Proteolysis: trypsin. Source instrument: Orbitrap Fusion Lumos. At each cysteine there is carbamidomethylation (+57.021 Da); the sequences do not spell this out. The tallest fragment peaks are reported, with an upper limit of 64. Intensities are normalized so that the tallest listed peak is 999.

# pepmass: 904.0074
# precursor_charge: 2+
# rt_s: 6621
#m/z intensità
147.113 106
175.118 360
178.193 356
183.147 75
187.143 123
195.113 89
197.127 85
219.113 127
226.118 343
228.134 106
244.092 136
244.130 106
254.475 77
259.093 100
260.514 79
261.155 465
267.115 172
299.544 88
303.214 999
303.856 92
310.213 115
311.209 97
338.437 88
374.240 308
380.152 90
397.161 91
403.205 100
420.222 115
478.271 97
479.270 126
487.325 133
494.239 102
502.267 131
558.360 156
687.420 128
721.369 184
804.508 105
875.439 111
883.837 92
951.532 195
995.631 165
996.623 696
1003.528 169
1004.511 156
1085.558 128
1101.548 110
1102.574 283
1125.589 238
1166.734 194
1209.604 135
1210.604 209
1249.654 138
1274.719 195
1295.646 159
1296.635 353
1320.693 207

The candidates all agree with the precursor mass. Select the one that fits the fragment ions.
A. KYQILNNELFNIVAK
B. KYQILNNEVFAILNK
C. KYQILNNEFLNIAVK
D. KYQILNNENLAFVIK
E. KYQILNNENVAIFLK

The answer is B. Ion matches (b and y): 6 for A, 13 for B, 6 for C, 6 for D and 6 for E.

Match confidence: high, 99%
Explained peaks: {"y1": 147.113, "y2": 261.155, "y3": 374.240, "y4": 487.325, "y5": 558.360, "y7": 804.508, "y11": 1274.719, "b3": 420.222, "b8": 1003.528, "b8^2": 502.267, "b9": 1102.574, "b10": 1249.654, "b11": 1320.693, "y2-17": 244.130, "b3-17": 403.205, "b9-17": 1085.558}